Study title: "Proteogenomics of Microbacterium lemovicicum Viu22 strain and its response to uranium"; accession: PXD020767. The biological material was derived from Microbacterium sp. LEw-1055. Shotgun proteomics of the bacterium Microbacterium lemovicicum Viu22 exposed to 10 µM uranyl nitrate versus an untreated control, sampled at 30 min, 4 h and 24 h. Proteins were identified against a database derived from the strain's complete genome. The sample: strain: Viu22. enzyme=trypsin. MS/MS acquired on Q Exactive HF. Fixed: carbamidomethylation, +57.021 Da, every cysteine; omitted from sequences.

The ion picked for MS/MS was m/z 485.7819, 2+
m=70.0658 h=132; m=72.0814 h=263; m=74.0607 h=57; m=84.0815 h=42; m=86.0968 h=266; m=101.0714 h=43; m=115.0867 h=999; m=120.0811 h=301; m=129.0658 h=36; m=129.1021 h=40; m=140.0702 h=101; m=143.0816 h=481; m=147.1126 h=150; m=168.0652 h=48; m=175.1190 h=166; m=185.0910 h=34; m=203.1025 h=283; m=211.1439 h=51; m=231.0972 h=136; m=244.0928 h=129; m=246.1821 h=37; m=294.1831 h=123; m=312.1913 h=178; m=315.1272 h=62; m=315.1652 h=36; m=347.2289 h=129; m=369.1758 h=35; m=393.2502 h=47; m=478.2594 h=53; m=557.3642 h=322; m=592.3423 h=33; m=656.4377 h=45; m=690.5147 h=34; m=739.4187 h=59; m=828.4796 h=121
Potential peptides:
* AAGDVPLTVK: almost certain
Modified residues: none
Cleavages seen: 6 of 9
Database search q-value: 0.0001
Precursor neutral mass: 969.549 Da
Residues whose order the peaks leave open: G3-D4, P6-L7
Peak identities: 70.0658 -> immonium P | 72.0814 -> immonium V | 74.0607 -> immonium T | 84.0815 -> immonium K-NH3 | 86.0968 -> immonium L/I | 101.0714 -> internal AG-CO | 115.0867 -> a2+ | 129.0658 -> internal AG | 129.1021 -> y1-H2O+ | 143.0816 -> b2+ | 147.1126 -> y1+ | 211.1439 -> internal PL | 244.0928 -> internal AGD | 246.1821 -> y2+ | 294.1831 -> internal PLT-H2O | 312.1913 -> internal PLT | 315.1272 -> b4+ | 347.2289 -> y3+ | 369.1758 -> internal GDVP | 557.3642 -> y5+ | 656.4377 -> y6+ | 828.4796 -> y8+